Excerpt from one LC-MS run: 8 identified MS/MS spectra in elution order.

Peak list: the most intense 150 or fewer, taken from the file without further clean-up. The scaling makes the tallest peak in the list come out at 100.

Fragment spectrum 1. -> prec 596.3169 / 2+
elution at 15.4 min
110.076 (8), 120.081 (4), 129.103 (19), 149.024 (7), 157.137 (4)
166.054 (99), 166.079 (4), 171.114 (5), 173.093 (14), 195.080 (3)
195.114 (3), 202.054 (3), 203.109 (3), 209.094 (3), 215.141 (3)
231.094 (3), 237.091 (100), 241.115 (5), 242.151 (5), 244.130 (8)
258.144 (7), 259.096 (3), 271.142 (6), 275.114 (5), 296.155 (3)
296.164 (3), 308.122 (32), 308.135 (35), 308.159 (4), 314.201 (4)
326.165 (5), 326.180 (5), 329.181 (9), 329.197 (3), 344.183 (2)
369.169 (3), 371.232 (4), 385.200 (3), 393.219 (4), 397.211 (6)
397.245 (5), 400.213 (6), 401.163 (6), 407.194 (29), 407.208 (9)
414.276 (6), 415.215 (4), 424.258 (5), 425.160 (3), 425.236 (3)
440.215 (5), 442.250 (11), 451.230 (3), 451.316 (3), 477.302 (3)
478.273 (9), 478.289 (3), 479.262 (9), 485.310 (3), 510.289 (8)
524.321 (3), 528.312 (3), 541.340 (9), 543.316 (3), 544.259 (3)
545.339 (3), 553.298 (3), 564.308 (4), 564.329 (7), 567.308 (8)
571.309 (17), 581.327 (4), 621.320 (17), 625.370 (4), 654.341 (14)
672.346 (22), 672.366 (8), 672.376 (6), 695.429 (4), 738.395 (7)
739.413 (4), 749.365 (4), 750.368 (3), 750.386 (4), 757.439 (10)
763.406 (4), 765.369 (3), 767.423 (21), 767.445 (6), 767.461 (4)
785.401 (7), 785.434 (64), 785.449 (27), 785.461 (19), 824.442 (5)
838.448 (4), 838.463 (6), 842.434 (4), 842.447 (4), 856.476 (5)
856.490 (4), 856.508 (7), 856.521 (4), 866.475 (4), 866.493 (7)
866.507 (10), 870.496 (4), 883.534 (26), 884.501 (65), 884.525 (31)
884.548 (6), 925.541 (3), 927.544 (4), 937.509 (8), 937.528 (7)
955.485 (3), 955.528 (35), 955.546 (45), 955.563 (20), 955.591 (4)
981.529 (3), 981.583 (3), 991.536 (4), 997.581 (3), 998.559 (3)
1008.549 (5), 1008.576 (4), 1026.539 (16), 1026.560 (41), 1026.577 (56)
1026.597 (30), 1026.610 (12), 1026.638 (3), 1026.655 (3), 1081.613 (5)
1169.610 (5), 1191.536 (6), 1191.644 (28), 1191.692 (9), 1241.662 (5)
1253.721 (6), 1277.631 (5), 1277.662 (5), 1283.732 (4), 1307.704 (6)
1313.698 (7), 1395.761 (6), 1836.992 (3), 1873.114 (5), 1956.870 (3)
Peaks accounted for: 166.05 y(1) | 237.09 y(2) | 308.12 y(3) | 407.19 y(4) | 621.32 y(6) | 258.14 b(2) | 329.18 b(3) | 571.31 b(5) | 672.37 b(6) | 785.43 b(7) | 393.22 b(7)(2+) | 884.50 b(8) | 955.55 b(9) | 478.27 b(9)(2+) | 1026.58 b(10) | 173.09 y(2)-CH4SO | 244.13 y(3)-CH4SO | 241.12 b(2)-NH3 | 424.26 b(4)-H2O | 425.24 b(4)-NH3 | 553.30 b(5)-H2O | 654.34 b(6)-H2O | 767.42 b(7)-H2O | 866.49 b(8)-H2O | 937.53 b(9)-H2O | 1008.58 b(10)-H2O | 757.44 a(7) | 856.51 a(8) | 927.54 a(9) | 171.11 VA internal | 242.15 VAA internal | 344.18 IET internal | 415.22 AIET internal
Leading candidate: KEAIETIVAAM[Oxidation]
Conf.: near certain, 99%
Close rivals: none in contention

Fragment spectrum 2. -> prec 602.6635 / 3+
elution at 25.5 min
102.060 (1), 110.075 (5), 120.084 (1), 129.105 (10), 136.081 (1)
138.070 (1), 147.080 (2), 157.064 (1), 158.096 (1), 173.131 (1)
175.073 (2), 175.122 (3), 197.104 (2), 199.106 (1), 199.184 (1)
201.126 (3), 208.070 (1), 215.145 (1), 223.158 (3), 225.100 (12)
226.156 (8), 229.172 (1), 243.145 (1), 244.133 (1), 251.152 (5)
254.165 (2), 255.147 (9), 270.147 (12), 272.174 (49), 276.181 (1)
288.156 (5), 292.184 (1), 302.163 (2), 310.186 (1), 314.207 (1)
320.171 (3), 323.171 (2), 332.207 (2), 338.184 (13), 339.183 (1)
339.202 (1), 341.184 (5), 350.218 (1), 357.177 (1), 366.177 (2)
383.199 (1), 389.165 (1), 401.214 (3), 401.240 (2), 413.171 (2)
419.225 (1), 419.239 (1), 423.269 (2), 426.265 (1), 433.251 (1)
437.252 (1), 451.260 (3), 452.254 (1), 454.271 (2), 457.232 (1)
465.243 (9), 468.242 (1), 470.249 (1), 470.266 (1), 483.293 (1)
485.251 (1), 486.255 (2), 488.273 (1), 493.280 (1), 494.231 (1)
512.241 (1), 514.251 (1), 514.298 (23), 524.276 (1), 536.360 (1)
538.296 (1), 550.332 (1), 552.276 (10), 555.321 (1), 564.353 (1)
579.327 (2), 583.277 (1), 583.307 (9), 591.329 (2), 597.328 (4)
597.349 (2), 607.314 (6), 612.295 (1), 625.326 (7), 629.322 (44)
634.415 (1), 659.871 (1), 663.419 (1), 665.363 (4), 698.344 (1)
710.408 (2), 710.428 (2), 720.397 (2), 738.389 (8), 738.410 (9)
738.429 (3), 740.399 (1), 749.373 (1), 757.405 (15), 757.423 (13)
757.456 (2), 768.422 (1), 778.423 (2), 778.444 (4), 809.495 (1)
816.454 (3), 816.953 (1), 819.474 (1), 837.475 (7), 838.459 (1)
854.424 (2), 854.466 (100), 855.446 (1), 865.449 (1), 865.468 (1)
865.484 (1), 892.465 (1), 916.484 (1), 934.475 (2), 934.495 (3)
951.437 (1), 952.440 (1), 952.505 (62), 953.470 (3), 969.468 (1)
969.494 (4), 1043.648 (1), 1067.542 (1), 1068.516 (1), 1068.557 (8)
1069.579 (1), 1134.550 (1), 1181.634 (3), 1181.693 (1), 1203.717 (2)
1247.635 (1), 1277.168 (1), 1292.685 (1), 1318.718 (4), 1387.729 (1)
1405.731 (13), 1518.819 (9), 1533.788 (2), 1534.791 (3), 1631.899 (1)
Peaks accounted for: 175.12 y(1) | 272.17 y(2) | 401.21 y(3) | 514.30 y(4) | 629.32 y(5) | 757.42 y(6) | 854.47 y(7) | 969.49 y(8) | 485.25 y(8)(2+) | 1068.56 y(9) | 1181.63 y(10) | 591.33 y(10)(2+) | 1318.72 y(11) | 659.87 y(11)(2+) | 1405.73 y(12) | 1518.82 y(13) | 1631.90 y(14) | 816.45 y(14)(2+) | 175.07 b(2) | 288.16 b(3) | 401.24 b(4) | 488.27 b(5) | 625.33 b(6) | 738.41 b(7) | 837.48 b(8) | 419.24 b(8)(2+) | 952.51 b(9) | 1292.69 b(12) | 1534.79 b(14) | 255.15 y(2)-NH3 | 383.20 y(3)-H2O | 612.30 y(5)-NH3 | 740.40 y(6)-NH3 | 419.23 y(7)-NH3(2+) | 270.15 b(3)-H2O | 470.27 b(5)-H2O | 607.31 b(6)-H2O | 720.40 b(7)-H2O | 819.47 b(8)-H2O | 934.50 b(9)-H2O | 1387.73 b(13)-H2O | 597.33 a(6) | 226.16 PK internal | 314.21 SLL internal | 350.22 HLV internal | 437.25 SHLV internal | 465.24 HLVD internal | 486.26 KDLE internal | 583.31 PKDLE internal | 816.95 y(14)(2+) 13C
Leading candidate: SSLLSHLVDPKDLEPR
Conf.: near certain, 99%
Close rivals: none in contention

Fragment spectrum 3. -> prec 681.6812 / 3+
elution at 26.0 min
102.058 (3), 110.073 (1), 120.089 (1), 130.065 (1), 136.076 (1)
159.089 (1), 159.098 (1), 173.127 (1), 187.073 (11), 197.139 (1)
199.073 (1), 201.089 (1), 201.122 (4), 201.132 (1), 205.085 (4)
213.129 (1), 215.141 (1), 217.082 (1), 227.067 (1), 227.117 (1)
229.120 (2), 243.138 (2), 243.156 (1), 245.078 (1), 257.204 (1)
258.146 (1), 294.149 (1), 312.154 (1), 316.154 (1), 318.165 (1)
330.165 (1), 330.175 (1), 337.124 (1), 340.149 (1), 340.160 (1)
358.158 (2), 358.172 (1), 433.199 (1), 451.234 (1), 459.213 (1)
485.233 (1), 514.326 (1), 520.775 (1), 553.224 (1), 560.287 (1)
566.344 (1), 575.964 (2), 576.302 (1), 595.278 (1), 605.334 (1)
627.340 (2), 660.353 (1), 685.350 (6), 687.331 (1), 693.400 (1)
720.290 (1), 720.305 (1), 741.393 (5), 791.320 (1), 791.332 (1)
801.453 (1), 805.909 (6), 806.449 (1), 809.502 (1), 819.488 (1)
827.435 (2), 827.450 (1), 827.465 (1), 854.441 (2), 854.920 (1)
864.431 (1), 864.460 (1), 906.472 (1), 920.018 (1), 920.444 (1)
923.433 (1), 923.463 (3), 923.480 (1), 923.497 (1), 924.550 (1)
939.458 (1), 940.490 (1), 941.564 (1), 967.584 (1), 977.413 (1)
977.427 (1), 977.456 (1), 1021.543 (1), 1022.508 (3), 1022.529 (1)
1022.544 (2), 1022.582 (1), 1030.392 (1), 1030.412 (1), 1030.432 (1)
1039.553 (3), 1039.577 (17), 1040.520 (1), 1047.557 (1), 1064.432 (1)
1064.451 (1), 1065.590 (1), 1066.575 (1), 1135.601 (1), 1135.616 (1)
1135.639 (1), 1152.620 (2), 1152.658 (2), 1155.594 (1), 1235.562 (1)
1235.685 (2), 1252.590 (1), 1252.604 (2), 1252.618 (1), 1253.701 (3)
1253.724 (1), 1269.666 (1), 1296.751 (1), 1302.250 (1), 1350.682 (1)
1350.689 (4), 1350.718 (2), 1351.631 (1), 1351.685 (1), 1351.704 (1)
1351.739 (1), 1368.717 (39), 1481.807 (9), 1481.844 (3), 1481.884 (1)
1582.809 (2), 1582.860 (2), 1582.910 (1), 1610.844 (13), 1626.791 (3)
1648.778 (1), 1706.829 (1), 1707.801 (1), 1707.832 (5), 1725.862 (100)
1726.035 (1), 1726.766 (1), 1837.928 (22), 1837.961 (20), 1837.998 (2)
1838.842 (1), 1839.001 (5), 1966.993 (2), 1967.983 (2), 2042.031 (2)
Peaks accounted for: 205.09 y(2) | 318.17 y(3) | 433.20 y(4) | 566.34 b(5) | 924.55 b(9) | 1039.55 b(10) | 1152.66 b(11) | 1253.70 b(12) | 627.34 b(12)(2+) | 1368.72 b(13) | 1481.81 b(14) | 741.39 b(14)(2+) | 1610.84 b(15) | 1725.86 b(16) | 187.07 y(2)-H2O | 819.49 b(8)-H2O | 1021.54 b(10)-H2O | 1022.54 b(10)-NH3 | 1135.62 b(11)-NH3 | 1235.69 b(12)-H2O | 1350.72 b(13)-H2O | 1707.83 b(16)-H2O | 854.44 b(16)-H2O(2+) | 854.92 b(16)-NH3(2+) | 173.13 SL-CO internal | 201.12 SL internal | 217.08 TD internal | 227.07 ED-H2O internal | 245.08 ED internal | 312.15 DLT-H2O internal | 330.17 DLT internal | 340.15 DLE-H2O internal | 358.16 DLE internal
Leading candidate: VPGRRASLSDLTDLEDIEG
Conf.: very likely, 90%
Close rivals: none in contention

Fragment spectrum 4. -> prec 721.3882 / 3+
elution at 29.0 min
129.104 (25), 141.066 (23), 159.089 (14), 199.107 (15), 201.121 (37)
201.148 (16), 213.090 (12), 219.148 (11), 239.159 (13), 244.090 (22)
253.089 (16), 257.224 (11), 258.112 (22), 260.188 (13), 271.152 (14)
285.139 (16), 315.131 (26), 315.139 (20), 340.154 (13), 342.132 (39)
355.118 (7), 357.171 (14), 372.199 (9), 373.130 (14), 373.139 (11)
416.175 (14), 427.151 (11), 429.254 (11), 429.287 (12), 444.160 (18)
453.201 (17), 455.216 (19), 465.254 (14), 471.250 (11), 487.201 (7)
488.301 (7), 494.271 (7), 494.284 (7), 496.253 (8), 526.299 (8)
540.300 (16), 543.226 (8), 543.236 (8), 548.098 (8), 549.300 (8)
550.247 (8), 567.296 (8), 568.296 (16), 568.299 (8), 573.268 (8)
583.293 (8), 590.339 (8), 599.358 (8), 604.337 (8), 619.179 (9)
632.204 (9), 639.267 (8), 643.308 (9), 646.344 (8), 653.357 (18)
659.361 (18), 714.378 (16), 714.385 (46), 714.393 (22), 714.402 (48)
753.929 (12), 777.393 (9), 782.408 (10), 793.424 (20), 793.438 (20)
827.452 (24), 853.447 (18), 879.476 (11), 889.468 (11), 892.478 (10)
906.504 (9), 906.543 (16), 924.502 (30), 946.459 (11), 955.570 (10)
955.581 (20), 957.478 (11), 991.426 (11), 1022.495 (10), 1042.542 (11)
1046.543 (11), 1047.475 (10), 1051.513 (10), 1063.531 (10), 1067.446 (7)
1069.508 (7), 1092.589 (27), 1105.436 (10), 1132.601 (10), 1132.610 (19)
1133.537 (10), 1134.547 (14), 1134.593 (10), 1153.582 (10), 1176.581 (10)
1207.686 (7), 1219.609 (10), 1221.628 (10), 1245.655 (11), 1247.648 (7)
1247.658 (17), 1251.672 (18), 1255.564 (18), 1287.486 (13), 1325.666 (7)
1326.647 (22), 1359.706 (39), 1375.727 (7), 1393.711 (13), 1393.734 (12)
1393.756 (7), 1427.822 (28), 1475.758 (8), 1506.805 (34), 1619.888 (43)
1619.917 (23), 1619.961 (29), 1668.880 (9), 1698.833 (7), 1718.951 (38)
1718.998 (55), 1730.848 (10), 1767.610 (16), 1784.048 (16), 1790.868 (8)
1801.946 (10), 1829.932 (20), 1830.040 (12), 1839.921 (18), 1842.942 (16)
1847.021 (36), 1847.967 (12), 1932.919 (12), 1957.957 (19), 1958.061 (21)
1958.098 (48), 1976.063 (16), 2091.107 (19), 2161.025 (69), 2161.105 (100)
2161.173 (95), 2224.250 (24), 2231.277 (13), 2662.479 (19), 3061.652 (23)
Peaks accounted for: 488.30 y(4) | 714.40 y(6) | 955.58 y(8) | 1207.69 y(10) | 604.34 y(10)(2+) | 1393.73 y(11) | 1506.81 y(12) | 753.93 y(12)(2+) | 1619.92 y(13) | 1719.00 y(14) | 924.50 y(15)(2+) | 1976.06 y(16) | 659.36 y(16)(3+) | 2091.11 y(17) | 315.13 b(3) | 543.24 b(5) | 1375.73 y(11)-H2O | 1830.04 y(15)-H2O | 1958.06 y(16)-H2O | 427.15 b(4)-NH3 | 159.09 immonium W
Leading candidate: ADQEVILWDHKIPEDILK
Conf.: near certain, 99%
Close rivals: none in contention

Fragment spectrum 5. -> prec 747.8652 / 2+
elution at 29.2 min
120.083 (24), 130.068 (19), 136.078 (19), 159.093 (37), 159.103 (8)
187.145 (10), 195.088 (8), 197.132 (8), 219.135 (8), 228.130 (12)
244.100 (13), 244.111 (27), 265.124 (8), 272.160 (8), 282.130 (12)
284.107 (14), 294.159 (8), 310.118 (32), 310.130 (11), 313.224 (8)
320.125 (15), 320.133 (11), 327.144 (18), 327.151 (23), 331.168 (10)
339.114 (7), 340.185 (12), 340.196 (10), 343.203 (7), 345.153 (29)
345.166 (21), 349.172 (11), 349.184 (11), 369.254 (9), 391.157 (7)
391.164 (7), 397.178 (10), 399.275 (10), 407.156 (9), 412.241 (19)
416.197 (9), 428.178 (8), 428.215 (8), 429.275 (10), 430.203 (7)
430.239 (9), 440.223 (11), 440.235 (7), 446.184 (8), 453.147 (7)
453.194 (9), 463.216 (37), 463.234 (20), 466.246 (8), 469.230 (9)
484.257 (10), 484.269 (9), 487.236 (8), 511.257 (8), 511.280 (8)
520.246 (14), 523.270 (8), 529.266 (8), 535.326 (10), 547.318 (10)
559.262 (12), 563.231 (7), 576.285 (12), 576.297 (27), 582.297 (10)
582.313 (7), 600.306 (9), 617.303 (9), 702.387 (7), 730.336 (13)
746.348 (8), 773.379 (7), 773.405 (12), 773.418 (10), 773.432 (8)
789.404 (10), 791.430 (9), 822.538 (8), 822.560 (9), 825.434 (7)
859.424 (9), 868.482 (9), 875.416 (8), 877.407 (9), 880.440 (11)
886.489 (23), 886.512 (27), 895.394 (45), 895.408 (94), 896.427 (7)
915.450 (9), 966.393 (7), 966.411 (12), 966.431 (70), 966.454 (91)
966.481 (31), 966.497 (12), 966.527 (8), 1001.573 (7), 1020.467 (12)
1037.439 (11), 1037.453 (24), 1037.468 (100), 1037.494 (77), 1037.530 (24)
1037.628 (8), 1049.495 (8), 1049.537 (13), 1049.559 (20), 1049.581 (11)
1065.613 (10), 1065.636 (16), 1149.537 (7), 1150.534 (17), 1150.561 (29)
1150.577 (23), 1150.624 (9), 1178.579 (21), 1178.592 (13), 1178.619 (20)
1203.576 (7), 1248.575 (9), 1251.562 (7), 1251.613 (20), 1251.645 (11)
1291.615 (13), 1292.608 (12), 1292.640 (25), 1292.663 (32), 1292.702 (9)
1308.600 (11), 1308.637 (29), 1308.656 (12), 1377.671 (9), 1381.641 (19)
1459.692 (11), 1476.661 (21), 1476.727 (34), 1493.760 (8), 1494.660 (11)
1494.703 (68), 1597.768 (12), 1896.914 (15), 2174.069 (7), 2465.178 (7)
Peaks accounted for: 349.17 y(3) | 463.22 y(4) | 576.30 y(5) | 895.41 y(8) | 966.45 y(9) | 1037.49 y(10) | 1150.58 y(11) | 1251.61 y(12) | 1308.64 y(13) | 244.11 b(2) | 345.15 b(3) | 529.27 b(5) | 600.31 b(6) | 446.18 y(4)-NH3 | 559.26 y(5)-NH3 | 730.34 y(7)-H2O | 877.41 y(8)-H2O | 1020.47 y(10)-NH3 | 617.30 y(12)-H2O(2+) | 1291.62 y(13)-NH3 | 327.14 b(3)-H2O | 440.22 b(4)-H2O | 511.26 b(5)-H2O | 582.30 b(6)-H2O | 272.16 GTL internal | 320.13 FGD internal | 391.16 AFGD internal | 120.08 immonium F | 159.09 immonium W | 1292.61 y(13)-NH3 13C
Leading candidate: WGTLAAFGDLNSDK
Conf.: near certain, 99%
Close rivals: none in contention

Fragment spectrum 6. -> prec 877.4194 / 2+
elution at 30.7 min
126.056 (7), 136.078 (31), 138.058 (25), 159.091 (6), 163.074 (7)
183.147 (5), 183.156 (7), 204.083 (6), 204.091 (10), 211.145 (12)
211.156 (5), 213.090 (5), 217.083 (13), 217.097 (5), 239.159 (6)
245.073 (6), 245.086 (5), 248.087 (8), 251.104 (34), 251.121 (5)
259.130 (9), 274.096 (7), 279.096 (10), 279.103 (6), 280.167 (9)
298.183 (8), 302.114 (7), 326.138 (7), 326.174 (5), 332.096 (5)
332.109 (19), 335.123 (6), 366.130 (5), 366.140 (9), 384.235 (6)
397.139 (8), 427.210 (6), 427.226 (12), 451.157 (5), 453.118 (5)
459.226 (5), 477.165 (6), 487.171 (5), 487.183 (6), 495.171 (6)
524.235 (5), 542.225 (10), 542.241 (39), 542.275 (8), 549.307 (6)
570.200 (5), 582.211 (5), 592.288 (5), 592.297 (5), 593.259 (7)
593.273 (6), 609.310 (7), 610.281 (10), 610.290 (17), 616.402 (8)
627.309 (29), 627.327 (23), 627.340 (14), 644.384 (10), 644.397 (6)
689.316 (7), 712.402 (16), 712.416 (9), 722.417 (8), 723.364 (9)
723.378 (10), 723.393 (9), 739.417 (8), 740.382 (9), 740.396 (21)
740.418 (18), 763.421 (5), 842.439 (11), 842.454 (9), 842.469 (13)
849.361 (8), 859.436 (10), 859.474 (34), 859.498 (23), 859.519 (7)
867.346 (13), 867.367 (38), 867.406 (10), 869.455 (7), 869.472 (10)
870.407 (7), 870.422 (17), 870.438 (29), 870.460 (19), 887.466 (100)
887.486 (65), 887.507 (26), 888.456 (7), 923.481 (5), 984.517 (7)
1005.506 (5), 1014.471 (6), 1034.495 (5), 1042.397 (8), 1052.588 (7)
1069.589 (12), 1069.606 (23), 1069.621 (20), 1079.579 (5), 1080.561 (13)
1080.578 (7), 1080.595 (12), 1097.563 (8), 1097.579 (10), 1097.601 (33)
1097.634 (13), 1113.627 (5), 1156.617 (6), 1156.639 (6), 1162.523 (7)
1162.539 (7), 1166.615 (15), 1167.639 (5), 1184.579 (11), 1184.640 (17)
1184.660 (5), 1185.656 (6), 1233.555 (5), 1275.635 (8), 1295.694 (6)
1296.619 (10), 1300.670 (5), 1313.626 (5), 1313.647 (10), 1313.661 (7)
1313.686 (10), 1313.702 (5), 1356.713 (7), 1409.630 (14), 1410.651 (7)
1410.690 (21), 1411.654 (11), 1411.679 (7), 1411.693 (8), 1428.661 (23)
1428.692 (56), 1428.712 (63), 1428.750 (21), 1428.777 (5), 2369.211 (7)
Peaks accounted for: 163.07 y(2) | 326.14 y(3) | 570.20 y(5) | 867.37 y(8) | 627.33 b(5) | 740.40 b(6) | 887.47 b(7) | 984.52 b(8) | 1097.60 b(9) | 549.31 b(9)(2+) | 1184.64 b(10) | 1313.69 b(11) | 1428.71 b(12) | 849.36 y(8)-H2O | 609.31 b(5)-H2O | 610.29 b(5)-NH3 | 723.38 b(6)-NH3 | 869.46 b(7)-H2O | 870.44 b(7)-NH3 | 1079.58 b(9)-H2O | 1080.58 b(9)-NH3 | 1166.62 b(10)-H2O | 1295.69 b(11)-H2O | 1410.69 b(12)-H2O | 859.47 a(7) | 1069.61 a(9) | 1156.64 a(10) | 332.11 SED internal | 366.13 DYS internal | 384.24 LNR internal | 495.17 SEDY internal | 542.24 PLSED internal | 136.08 immonium Y | 1411.69 b(12)-H2O 13C
Leading candidate: QDLNRIFPLSEDYSG
Conf.: near certain, 99%
Close rivals: none in contention

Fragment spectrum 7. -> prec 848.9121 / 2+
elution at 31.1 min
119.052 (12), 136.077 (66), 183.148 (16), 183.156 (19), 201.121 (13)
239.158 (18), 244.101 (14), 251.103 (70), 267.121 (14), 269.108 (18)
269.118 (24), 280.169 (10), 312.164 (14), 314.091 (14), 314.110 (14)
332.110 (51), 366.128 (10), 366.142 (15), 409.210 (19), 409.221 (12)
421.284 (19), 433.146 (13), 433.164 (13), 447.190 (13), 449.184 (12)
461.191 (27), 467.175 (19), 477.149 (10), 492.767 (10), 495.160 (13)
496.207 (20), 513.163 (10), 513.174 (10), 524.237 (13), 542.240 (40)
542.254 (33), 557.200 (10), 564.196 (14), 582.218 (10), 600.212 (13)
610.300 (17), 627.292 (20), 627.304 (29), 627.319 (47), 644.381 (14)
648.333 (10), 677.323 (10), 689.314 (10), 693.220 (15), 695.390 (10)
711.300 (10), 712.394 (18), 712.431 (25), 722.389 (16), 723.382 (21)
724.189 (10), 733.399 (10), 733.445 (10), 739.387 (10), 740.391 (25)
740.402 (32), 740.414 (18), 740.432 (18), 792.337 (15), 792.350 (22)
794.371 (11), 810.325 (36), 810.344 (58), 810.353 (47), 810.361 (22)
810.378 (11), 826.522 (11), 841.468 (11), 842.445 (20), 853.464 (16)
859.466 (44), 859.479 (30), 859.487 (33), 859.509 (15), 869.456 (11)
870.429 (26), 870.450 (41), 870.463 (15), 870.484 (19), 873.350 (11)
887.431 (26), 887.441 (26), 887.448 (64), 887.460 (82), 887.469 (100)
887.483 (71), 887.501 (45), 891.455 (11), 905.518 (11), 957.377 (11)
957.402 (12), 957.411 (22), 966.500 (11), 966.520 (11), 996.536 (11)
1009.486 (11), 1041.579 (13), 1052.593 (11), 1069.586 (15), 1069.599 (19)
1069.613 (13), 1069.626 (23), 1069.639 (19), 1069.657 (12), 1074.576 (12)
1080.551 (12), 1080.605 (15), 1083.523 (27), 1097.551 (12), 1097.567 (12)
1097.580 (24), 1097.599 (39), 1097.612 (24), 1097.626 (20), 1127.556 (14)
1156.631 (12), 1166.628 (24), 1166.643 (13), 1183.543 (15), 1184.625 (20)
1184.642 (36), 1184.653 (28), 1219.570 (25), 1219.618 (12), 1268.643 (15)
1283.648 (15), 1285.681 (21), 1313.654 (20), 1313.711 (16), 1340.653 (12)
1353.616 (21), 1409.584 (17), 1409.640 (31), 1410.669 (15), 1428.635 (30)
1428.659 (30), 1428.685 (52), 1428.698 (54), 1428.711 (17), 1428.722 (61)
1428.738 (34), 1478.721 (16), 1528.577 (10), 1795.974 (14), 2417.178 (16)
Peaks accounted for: 269.12 y(2) | 513.17 y(4) | 600.21 y(5) | 810.35 y(7) | 957.41 y(8) | 1340.65 y(11) | 627.32 b(5) | 740.40 b(6) | 887.47 b(7) | 492.77 b(8)(2+) | 1097.61 b(9) | 1184.64 b(10) | 1313.71 b(11) | 1428.71 b(12) | 251.10 y(2)-H2O | 366.13 y(3)-H2O | 792.34 y(7)-H2O | 610.30 b(5)-NH3 | 722.39 b(6)-H2O | 723.38 b(6)-NH3 | 869.46 b(7)-H2O | 870.45 b(7)-NH3 | 966.52 b(8)-H2O | 1080.61 b(9)-NH3 | 1166.63 b(10)-H2O | 648.33 b(11)-H2O(2+) | 859.48 a(7) | 1069.61 a(9) | 1285.68 a(11) | 332.11 SED internal | 136.08 immonium Y
Leading candidate: QDLNRIFPLSEDYS
Conf.: near certain, 99%
Close rivals: none in contention

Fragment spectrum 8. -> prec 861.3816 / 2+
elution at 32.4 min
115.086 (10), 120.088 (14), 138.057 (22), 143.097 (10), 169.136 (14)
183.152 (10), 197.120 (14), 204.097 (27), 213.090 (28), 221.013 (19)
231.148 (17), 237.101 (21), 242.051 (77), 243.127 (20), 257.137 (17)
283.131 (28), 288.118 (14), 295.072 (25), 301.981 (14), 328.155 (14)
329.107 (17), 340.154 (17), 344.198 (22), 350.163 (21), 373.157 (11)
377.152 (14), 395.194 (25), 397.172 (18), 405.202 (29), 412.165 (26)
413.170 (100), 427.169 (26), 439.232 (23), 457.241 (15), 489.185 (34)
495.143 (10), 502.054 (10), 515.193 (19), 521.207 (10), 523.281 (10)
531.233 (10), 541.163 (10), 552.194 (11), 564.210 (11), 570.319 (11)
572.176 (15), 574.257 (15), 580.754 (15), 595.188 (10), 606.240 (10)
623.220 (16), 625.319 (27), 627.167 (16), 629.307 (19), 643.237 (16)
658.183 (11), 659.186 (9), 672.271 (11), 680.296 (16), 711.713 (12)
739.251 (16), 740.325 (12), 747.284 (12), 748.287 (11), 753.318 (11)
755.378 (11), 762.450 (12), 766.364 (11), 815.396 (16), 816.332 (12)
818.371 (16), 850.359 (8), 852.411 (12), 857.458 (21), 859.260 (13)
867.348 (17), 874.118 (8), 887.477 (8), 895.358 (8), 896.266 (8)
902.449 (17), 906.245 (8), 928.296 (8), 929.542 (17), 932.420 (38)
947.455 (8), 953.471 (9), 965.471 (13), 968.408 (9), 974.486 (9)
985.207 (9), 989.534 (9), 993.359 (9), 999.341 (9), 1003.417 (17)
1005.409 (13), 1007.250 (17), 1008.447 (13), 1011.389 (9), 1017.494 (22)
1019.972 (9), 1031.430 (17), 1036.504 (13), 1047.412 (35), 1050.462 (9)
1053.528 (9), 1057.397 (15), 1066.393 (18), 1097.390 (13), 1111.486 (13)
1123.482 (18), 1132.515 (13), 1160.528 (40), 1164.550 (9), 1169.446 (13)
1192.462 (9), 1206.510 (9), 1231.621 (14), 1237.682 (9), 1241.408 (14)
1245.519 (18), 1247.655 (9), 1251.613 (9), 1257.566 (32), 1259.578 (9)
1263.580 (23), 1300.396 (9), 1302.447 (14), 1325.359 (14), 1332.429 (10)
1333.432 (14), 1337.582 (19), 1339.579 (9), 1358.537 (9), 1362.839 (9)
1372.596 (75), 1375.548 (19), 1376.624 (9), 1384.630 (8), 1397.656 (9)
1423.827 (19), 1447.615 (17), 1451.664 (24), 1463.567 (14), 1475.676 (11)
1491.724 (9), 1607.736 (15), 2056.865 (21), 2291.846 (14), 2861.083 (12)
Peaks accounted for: 350.16 y(3) | 1017.49 y(9) | 1164.55 y(10) | 1251.61 y(11) | 213.09 b(2) | 932.42 b(8) | 1160.53 b(10) | 580.75 b(10)(2+) | 1257.57 b(11) | 1372.60 b(12) | 1132.52 a(10)
Leading candidate: DPEESFARDLPDFPS
Conf.: very likely, 90%
Close rivals: none in contention

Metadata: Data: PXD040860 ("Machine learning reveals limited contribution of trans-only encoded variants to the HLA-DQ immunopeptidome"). This sample is of Homo sapiens origin. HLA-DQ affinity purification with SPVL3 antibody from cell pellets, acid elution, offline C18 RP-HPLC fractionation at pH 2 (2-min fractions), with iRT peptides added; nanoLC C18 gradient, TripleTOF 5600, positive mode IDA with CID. The sample: run type: fraction series; strain: IHW09084; material: HLA-homozygous B lymphoblastoid cells; medium: RPMI with 15% fetal bovine serum and sodium pyruvate; extract: HLA-DQ-bound peptides (SPVL3 antibody affinity eluate); fraction: RP-HPLC fraction 23. The workflow contained no protease digestion step. The instrument in this experiment was TripleTOF 5600.